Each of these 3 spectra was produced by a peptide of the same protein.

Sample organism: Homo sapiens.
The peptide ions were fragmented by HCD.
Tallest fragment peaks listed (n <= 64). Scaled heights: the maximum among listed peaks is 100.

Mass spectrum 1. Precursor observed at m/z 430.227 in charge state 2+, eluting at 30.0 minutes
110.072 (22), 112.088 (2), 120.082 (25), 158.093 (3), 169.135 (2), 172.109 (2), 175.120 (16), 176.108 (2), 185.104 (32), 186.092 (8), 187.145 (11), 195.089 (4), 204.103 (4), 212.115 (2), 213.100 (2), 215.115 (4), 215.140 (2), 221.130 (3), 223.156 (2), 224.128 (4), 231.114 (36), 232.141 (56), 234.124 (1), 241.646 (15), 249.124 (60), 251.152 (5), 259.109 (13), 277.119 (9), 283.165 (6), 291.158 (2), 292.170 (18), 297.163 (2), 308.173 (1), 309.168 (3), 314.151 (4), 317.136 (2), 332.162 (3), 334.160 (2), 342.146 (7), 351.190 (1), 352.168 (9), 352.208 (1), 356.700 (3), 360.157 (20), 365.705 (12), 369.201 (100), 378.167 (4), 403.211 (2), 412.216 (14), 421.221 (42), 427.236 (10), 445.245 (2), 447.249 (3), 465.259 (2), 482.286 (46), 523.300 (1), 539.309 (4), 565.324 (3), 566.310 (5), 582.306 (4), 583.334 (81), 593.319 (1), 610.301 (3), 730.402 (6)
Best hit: EFTLHGR [firm, 99%]
Annotation:
  110.072 immonium H
  112.088 immonium R-NH3
  120.082 immonium F
  158.093 y1-NH3
  175.120 y1
  187.145 int(TL-CO)
  195.089 int(HG)
  215.115 y2-NH3
  215.140 int(TL)
  223.156 int(LH-CO)
  232.141 y2
  241.646 y4^2
  249.124 a2
  251.152 int(LH)
  259.109 b2-H2O
  277.119 b2
  283.165 y5-H2O^2
  292.170 y5^2
  308.173 int(LHG)
  351.190 y3-H2O
  356.700 y6-H2O^2
  360.157 b3-H2O
  365.705 y6^2
  369.201 y3
  378.167 b3
  421.221 prec-H2O^2
  465.259 y4-NH3
  482.286 y4
  565.324 y5-H2O
  566.310 y5-NH3
  583.334 y5
  610.301 b5-H2O
  730.402 y6

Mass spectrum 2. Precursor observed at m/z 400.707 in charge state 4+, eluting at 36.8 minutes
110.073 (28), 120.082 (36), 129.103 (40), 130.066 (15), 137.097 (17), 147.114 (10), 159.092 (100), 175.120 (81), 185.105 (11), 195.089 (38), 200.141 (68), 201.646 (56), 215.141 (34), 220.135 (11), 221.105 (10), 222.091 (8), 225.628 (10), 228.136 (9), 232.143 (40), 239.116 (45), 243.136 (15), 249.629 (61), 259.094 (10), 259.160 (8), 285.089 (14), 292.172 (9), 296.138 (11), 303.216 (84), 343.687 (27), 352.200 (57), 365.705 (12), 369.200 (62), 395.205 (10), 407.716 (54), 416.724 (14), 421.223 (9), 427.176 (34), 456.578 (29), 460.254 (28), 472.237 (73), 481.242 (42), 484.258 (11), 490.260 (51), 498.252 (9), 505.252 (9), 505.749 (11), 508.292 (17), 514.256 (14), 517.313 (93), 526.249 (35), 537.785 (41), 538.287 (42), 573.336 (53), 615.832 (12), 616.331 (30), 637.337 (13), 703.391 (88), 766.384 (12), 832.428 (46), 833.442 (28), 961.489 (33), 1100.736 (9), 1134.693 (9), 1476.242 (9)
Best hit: MTHGVLEEWDVKR [firm, 99%]
Annotation:
  110.073 immonium H
  159.092 immonium W
  175.120 y1
  195.089 int(HG)
  201.646 y3^2
  215.141 int(LE-CO)
  221.105 int(TH-H2O)
  239.116 int(TH)
  243.136 int(LE)
  259.094 int(EE)
  259.160 y4^2
  296.138 int(THG)
  303.216 y2
  343.687 y5-NH3^2
  352.200 y5^2
  395.205 int(THGV)
  407.716 y6-H2O^2
  416.724 y6^2
  427.176 b4
  456.578 y11^3
  472.237 y7-H2O^2
  481.242 y7^2
  490.260 y12^3
  498.252 a5
  517.313 y4
  526.249 b5
  537.785 y8^2
  538.287 y8^2 M+1
  615.832 y10^2
  703.391 y5
  832.428 y6
  961.489 y7

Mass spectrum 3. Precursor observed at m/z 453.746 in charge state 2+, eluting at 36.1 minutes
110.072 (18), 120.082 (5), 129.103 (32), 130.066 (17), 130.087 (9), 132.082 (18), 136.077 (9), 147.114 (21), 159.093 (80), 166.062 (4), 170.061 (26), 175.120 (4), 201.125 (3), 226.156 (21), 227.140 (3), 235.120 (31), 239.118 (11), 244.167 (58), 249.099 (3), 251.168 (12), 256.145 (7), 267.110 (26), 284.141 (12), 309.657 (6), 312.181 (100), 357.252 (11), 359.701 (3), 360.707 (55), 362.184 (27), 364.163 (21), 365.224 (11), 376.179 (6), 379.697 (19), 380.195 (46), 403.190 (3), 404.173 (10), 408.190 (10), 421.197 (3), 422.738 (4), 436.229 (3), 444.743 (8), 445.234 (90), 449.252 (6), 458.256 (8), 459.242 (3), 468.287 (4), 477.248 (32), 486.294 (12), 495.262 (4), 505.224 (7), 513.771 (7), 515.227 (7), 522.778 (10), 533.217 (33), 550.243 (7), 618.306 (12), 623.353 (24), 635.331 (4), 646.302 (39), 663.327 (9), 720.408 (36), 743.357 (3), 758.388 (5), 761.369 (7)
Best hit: WPHEIPK [firm, 99%]
Annotation:
  110.072 immonium H
  129.103 y1-H2O
  130.087 y1-NH3
  147.114 y1
  159.093 immonium W
  226.156 y2-H2O
  227.140 y2-NH3
  235.120 int(PH)
  244.167 y2
  249.099 int(HE-H2O)
  256.145 a2
  267.110 int(HE)
  284.141 b2
  312.181 y5^2
  357.252 y3
  360.707 y6^2
  362.184 int(HEI-H2O)
  364.163 int(PHE)
  380.195 int(HEI)
  403.190 b3-H2O
  421.197 b3
  444.743 prec-H2O^2
  445.234 prec-NH3^2
  468.287 y4-H2O
  477.248 int(PHEI)
  486.294 y4
  550.243 b4
  623.353 y5
  635.331 a5
  663.327 b5
  720.408 y6

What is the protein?
Non-structural maintenance of chromosomes element 1 homolog (NSMCE1, Q8WV22).

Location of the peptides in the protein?
MTHGVLEEWDVKR (23-35), EFTLHGR (165-171), WPHEIPK (235-241).

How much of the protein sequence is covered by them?
Coverage by residue: 27 of 266 (10%).